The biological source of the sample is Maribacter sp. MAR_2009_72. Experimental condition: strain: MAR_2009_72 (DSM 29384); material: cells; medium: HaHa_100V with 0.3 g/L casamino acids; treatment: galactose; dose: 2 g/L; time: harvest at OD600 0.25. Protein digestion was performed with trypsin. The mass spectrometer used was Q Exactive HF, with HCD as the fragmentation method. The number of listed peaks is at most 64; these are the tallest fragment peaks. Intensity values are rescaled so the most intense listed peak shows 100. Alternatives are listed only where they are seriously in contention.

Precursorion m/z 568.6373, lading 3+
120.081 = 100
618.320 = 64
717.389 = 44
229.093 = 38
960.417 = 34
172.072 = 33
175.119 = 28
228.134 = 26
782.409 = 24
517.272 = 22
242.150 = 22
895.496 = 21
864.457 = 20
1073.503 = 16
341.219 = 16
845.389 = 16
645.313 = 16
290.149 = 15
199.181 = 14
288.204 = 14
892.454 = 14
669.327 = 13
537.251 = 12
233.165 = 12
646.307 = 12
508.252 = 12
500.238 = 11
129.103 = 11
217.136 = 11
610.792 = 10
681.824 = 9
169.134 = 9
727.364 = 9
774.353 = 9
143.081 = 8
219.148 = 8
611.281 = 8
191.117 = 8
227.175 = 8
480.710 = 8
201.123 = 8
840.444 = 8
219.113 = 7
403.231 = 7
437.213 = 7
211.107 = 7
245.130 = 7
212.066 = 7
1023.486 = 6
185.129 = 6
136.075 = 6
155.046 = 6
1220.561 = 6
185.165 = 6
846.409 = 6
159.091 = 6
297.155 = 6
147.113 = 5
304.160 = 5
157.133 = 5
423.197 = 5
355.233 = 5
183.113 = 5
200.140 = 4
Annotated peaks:
175.119	y1
304.160	y2
403.231	y3
517.272	y4
618.320	y5
717.389	y6
864.457	y7
228.134	b2
341.219	b3
727.364	b7
840.444	b8
211.107	b2-NH3
200.140	a2
183.113	internal VT-H2O
201.123	internal VT
242.150	internal QL
120.081	imm F
Best hit: VQLVGDDLFVTNVER
Estimated confidence: 0.99
Formula: C75H122N20O25
Precursor mass error: +0.6 ppm
Matched intensity: 42%
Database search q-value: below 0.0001
Probable co-eluting peptide: NGGIAAFIDAEHAFDR (3+, m/z 568.61): b2 172.072, b3 229.093, y3 437.213, y4 508.252, y5 645.313, y6 774.353, y7 845.389, y8 960.417, y9 1073.503